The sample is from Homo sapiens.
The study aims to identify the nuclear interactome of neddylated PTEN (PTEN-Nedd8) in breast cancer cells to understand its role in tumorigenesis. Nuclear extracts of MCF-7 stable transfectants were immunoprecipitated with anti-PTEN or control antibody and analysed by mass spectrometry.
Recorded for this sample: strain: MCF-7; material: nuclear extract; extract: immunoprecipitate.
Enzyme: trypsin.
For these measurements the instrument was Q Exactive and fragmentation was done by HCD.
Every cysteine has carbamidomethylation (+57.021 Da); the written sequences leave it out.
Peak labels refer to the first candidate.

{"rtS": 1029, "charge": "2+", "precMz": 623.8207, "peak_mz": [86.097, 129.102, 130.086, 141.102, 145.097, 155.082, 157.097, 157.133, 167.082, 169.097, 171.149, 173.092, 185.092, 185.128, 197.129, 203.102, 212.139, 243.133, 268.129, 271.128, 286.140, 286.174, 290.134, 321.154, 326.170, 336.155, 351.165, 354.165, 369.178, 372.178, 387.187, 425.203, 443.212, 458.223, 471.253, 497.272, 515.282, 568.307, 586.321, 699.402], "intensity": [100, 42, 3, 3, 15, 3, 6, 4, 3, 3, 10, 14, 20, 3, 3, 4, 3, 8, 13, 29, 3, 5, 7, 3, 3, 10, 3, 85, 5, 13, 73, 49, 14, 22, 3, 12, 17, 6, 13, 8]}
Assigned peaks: -
Interpretation: no peptide assigned